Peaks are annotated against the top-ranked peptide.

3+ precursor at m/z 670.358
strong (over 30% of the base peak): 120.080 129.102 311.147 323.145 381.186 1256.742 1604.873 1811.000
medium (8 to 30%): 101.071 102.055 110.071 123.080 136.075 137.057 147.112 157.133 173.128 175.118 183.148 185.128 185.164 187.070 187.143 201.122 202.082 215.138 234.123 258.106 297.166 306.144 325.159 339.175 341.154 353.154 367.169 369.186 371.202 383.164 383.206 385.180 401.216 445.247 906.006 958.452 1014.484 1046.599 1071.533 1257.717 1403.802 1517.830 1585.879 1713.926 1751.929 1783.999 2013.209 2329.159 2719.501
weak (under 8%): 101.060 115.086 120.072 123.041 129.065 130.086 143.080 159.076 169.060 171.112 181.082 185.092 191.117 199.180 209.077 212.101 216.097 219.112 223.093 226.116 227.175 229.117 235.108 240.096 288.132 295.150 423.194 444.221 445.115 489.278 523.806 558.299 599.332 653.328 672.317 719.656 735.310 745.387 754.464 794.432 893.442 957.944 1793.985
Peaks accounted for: 102.055 [a1], 120.080 [F immonium], 129.102 [y1-H2O], 130.086 [y1-NH3], 147.112 [y1], 159.076 [a2], 169.060 [b2-H2O], 187.070 [b2], 187.143 [y3^2], 240.096 [b3-H2O], 258.106 [b3], 288.132 [internal AFS-H2O], 306.144 [internal AFS], 523.806 [y9^2], 735.310 [b7-H2O], 794.432 [y14-NH3^2], 1046.599 [y9], 1256.742 [y11], 1403.802 [y12], 1517.830 [y13], 1604.873 [y14], 1751.929 [y15]
Leading candidate: EGAFSNFPISEETVKLLK, 99%
Modified residues: none | Chemical formula: C92H145N21O29 | Calculated monoisotopic mass: 2008.0517 Da | Matched intensity: 35% | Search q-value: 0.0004 | Taxon: Mus musculus | Measured neutral mass: 2008.052 Da

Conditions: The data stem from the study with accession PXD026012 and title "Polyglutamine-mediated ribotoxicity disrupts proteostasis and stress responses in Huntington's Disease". Organisms in this study: Homo sapiens and Mus musculus. The study asks how polyglutamine-expanded huntingtin disrupts translation, leading to ribosome pausing, collisions and eIF5A depletion in Huntington's disease models. Proteomics was done on isolated polysomes, including RNase-digested polysomes, and on detergent-resistant aggregate fractions from HD mouse brain and cultured cells. The sample: method: HCD, Orbitrap MS/MS peak list (MaxQuant). Protease used: trypsin. Processing: isotope clusters collapsed and converted to charge 1; other peaks left as measured.